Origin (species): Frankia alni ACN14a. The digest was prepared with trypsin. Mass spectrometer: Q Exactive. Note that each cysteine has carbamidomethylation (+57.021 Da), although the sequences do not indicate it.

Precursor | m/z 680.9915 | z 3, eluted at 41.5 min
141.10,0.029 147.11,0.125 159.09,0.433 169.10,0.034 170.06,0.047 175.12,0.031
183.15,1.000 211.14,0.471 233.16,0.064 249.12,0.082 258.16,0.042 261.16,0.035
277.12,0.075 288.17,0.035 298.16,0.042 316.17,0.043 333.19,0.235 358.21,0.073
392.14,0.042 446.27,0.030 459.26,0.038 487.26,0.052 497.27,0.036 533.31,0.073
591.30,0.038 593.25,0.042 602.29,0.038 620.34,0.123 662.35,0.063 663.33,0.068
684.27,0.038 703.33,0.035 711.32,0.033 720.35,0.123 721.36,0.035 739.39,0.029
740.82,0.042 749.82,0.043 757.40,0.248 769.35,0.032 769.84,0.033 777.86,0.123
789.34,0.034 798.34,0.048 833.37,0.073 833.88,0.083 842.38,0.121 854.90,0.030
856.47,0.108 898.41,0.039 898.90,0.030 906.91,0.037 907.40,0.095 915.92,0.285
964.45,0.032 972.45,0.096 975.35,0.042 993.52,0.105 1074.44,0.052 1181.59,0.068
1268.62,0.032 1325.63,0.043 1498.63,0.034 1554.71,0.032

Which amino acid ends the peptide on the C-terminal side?
K, that is, lysine.

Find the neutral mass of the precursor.
From (m/z − 1.00728) × 3 we get 2039.953 Da.

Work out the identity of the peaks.
147.11 y1 | 159.09 imm(W) | 183.15 a2 | 211.14 b2 | 233.16 int LF-CO | 249.12 int FE-CO | 261.16 int LF | 277.12 int FE | 316.17 y2-NH3 | 333.19 y2 | 358.21 b3 | 392.14 int FED | 446.27 y3 | 487.26 b4 | 497.27 y8 2+ | 533.31 y4 | 591.30 y10 2+ | 593.25 b11 2+ | 602.29 b5 | 620.34 y5 | 663.33 y12 2+ | 711.32 b13 2+ | 720.35 y13 2+ | 739.39 y6-H2O | 757.40 y6 | 769.35 y14-NH3 2+ | 769.84 y14-NH3 2+ 13C | 777.86 y14 2+ | 789.34 b15-H2O 2+ | 798.34 b15 2+ | 833.37 y15-H2O 2+ | 833.88 y15-NH3 2+ | 842.38 y15 2+ | 854.90 b16 2+ | 856.47 y7 | 906.91 y16-H2O 2+ | 907.40 y16-NH3 2+ | 915.92 y16 2+ | 972.45 y17 2+ | 993.52 y8 | 1181.59 y10 | 1268.62 y11 | 1325.63 y12 | 1554.71 y14

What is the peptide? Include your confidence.
PLFEDNGSGMHVHSSLWK - 0.99

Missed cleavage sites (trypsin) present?
Zero missed sites.

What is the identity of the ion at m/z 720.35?
The peak at m/z 720.35 is assigned to y13 2+, which represents the last 13 residues (NGSGMHVHSSLWK), charge 2+.

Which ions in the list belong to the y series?
y1, y2, y3, y4, y5, y6, y7, y8, y10, y11, y12, y13, y14, y15, y16 and y17.